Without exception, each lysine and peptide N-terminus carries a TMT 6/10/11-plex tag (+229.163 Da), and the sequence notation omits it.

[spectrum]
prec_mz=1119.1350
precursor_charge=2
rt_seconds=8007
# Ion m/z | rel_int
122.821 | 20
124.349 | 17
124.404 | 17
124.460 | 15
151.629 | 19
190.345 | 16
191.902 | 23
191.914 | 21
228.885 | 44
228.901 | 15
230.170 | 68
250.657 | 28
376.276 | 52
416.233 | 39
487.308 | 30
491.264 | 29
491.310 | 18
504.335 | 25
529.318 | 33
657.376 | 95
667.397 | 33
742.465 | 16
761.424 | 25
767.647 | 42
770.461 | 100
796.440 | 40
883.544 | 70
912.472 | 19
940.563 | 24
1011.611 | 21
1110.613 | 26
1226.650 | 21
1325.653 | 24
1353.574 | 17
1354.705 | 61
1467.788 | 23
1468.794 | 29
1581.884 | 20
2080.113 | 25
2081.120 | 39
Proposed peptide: GELQLIGATTLDEYQK
Estimated probability: 90%
Lower-ranked matches: none
Molecular formula: C94[13C]8H167N21[15N]2O32
Monoisotopic mass: 2236.2357 Da
Matched intensity: 62%
Bonds covered: 11 of 15
Observed mass: 2236.255 Da
Assignments: 770.461 is b5, 657.376 is b4, 883.544 is b6, 230.170 is intact tag, 1354.705 is y10, 376.276 is y1, 796.440 is y4, 416.233 is b2, 529.318 is b3, 667.397 is y3, 487.308 is y2-NH3, 1468.794 is y11 isotope, 1110.613 is precursor-NH3++, 504.335 is y2, 940.563 is b7, 1467.788 is y11, 1226.650 is y8, 1011.611 is b8, 742.465 is a5

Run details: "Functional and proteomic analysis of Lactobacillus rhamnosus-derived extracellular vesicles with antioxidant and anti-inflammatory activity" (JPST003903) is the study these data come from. Species sampled: Lacticaseibacillus rhamnosus. Experimental condition: strain: BS-Pro-8 (KCTC 15876BP); material: bacterial vesicles (extracellular vesicles and cell-derived vesicles, pooled); method: TMT 6-plex, nano-LC C18, Orbitrap Exploris 480; tmt channels: extracellular vesicles and cell-derived vesicles. The protease here was trypsin. Method used for fragmentation: HCD.